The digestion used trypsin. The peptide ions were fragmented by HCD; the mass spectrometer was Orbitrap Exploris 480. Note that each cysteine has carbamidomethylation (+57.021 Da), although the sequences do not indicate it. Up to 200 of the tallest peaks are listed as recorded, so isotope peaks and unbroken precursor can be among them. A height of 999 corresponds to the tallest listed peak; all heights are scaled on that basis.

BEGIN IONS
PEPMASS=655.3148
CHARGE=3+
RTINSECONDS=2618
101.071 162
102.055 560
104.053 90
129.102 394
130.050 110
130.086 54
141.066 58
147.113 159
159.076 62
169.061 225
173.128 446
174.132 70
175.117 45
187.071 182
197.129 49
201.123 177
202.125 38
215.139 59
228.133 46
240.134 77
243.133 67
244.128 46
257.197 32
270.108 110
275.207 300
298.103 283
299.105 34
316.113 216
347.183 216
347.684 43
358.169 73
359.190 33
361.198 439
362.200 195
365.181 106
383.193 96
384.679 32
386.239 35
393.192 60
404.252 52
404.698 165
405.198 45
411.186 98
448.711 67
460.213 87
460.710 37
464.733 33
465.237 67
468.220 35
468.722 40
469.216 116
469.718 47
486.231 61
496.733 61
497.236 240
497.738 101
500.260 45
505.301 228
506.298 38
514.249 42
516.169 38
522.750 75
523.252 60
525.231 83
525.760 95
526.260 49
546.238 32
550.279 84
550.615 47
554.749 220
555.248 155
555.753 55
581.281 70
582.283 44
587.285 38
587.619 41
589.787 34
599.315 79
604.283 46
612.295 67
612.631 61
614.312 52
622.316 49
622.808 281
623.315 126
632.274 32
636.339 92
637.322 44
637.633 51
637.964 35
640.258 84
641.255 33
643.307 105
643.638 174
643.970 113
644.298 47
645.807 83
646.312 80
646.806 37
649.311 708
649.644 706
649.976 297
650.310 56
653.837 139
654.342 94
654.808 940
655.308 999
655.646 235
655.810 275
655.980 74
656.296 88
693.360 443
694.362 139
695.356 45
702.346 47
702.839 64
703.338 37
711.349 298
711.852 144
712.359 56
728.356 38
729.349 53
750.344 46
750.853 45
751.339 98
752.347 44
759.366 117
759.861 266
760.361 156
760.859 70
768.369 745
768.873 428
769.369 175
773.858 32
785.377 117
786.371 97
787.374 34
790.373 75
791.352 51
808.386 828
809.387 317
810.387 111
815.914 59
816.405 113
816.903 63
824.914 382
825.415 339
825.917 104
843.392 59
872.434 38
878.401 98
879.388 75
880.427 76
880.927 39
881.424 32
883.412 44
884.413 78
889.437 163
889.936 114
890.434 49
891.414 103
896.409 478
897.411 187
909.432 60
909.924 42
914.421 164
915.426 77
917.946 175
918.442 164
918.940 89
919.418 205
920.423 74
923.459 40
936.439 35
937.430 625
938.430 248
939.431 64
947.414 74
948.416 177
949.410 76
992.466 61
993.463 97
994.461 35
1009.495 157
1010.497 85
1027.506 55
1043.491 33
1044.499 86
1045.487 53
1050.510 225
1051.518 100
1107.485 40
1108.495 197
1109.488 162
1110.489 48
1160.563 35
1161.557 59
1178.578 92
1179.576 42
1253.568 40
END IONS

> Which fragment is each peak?
y1: 147.113
y2: 275.207
y3: 404.252
y4: 505.301
y5: 636.339
y6: 693.360
y6²⁺: 347.183
y7: 808.386
y7²⁺: 404.698
y8: 937.430
y8²⁺: 469.216
y9: 1050.510
y9²⁺: 525.760
y10: 1178.578
y10²⁺: 589.787
y12²⁺: 711.349
y13²⁺: 768.369
y14²⁺: 824.914
y14³⁺: 550.279
y15²⁺: 889.437
y16²⁺: 917.946
y16³⁺: 612.295
b2: 187.071
b3: 316.113
b8: 914.421
b9: 1027.506
y1-H2O: 129.102
y1-NH3: 130.086
y2-H2O: 257.197
y3-H2O: 386.239
y7-H2O: 790.373
y8-H2O: 919.418
y8-H2O²⁺: 460.213
y10-H2O: 1160.563
y10-NH3²⁺: 581.281
y12-H2O²⁺: 702.346
y12-NH3²⁺: 702.839
y13-H2O²⁺: 759.366
y13-NH3²⁺: 759.861
y14-H2O²⁺: 815.914
y14-NH3²⁺: 816.405
y15-H2O²⁺: 880.427
b2-H2O: 169.061
b3-H2O: 298.103
b4-H2O: 411.186
b5-H2O: 525.231
b6-H2O: 640.258
b7-H2O²⁺: 384.679
b8-H2O: 896.409
b8-H2O²⁺: 448.711
b9-H2O: 1009.495
b11-H2O: 1253.568
a1: 102.055
a2: 159.076
parent-H2O³⁺: 649.311
int EL-CO: 215.139
int LN: 228.133
int EL: 243.133
int DK: 244.128
int NDK: 358.169
int TEK: 359.190
int NDKQ: 486.231
immonium Q: 101.071
immonium M: 104.053
b3-H2O+i: 299.105
y6²⁺+i: 347.684
y7²⁺+i: 405.198
y8²⁺+i: 469.718
y9²⁺+i: 526.260
y14³⁺+i: 550.615
y16³⁺+i: 612.631
b6-H2O+i: 641.255
parent-H2O³⁺+i: 649.644
parent-H2O³⁺+2i: 649.976
parent-H2O³⁺+3i: 650.310
y6+i: 694.362
y12-NH3²⁺+i: 703.338
y12²⁺+i: 711.852
y12²⁺+2i: 712.359
y13-NH3²⁺+i: 760.361
y13-NH3²⁺+2i: 760.859
y13²⁺+i: 768.873
y13²⁺+2i: 769.369
y7+i: 809.387
y7+2i: 810.387
y14-NH3²⁺+i: 816.903
y14²⁺+i: 825.415
y14²⁺+2i: 825.917
y15-H2O²⁺+i: 880.927
y15-H2O²⁺+2i: 881.424
y15²⁺+i: 889.936
y15²⁺+2i: 890.434
b8-H2O+i: 897.411
b8+i: 915.426
y16²⁺+i: 918.442
y16²⁺+2i: 918.940
y8-H2O+i: 920.423
y8+i: 938.430
y8+2i: 939.431
b9-H2O+i: 1010.497
y9+i: 1051.518
y10+i: 1179.576

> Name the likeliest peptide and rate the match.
{"EGELNDKQLEDGMTEKK": "confident"}